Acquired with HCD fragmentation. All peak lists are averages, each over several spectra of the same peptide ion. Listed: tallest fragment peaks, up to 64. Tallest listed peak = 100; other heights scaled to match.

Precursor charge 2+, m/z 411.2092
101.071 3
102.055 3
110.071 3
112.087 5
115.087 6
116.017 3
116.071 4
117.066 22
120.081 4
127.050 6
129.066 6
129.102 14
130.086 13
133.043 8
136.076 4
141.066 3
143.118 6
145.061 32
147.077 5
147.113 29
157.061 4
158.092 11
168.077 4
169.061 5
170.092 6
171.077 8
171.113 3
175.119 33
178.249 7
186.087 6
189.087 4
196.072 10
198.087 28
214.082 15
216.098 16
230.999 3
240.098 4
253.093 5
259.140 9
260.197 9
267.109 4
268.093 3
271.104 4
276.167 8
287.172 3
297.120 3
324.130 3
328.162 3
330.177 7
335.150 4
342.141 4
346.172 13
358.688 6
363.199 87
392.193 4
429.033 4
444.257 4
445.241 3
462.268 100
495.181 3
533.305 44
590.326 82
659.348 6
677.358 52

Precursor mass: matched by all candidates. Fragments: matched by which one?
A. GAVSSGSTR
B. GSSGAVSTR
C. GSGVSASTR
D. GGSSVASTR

Candidate B.

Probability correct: 0.99
Ions assigned: 101.071 internal GA-28, 112.087 imm R-17, 117.066 a2, 127.050 b2-18, 129.066 internal GA, 143.118 internal AV-28, 145.061 b2, 158.092 y1-17, 171.077 internal ST-18, 171.113 internal AV, 175.119 y1, 189.087 internal ST, 198.087 internal SGA-18, 214.082 b3-18, 216.098 internal SGA, 259.140 y2-17, 271.104 b4-18, 276.167 y2, 330.177 y7-18(2+), 342.141 b5-18, 346.172 y3-17, 363.199 y3, 444.257 y4-18, 445.241 y4-17, 462.268 y4, 533.305 y5, 590.326 y6, 659.348 y7-18, 677.358 y7